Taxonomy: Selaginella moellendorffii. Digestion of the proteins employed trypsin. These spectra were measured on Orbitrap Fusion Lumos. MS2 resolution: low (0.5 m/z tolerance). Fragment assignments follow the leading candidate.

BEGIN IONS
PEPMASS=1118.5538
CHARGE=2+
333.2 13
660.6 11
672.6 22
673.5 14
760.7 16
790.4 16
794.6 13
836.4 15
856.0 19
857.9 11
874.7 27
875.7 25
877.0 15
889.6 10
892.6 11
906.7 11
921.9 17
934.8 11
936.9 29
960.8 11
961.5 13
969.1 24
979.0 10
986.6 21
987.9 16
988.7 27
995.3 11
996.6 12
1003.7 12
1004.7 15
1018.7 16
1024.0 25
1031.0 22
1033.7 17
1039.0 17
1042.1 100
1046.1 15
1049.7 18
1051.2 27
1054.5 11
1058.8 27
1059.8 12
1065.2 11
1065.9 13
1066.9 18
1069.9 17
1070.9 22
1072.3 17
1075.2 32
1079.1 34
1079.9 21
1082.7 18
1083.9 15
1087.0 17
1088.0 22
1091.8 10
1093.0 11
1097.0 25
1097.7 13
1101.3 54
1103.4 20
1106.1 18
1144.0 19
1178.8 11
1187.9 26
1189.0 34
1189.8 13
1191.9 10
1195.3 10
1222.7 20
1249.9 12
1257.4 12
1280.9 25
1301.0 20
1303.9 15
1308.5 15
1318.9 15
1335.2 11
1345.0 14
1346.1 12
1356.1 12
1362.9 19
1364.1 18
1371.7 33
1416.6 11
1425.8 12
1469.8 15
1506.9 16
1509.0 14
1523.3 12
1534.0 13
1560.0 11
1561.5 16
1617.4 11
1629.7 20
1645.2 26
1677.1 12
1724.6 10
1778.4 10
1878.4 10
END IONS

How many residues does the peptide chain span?
20 residues long.

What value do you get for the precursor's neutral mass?
It is 2235.093 Da, since (m/z − 1.00728) × 2 gives that value.

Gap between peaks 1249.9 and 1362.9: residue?
Between the peaks lies a gap of 113.0, matching leucine or isoleucine (L/I), for which the residue mass is 113.1.

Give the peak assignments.
333.2 = y3, 760.7 = y7, 874.7 = y8, 987.9 = y9, 1049.7 = b9, 1054.5 = y19++, 1058.8 = y10, 1059.8 = y10 13C, 1178.8 = b10, 1187.9 = y11, 1249.9 = b11, 1301.0 = y12, 1362.9 = b12, 1364.1 = b12 13C

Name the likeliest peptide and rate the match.
ESVSFEEQLEALNSVIQEGK (near certain)

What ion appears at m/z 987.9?
What appears at m/z 987.9 is y9, namely the last 9 residues (LNSVIQEGK), charge 1+.

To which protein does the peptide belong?
NADP-dependent oxidoreductase domain-containing protein (SELMODRAFT_148450, D8RMR2), residues 154 to 173; it is shared, with other genes numbering 1.

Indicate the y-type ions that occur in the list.
y3, y7, y8, y9, y10, y11, y12 and y19.

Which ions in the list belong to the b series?
b9, b10, b11 and b12.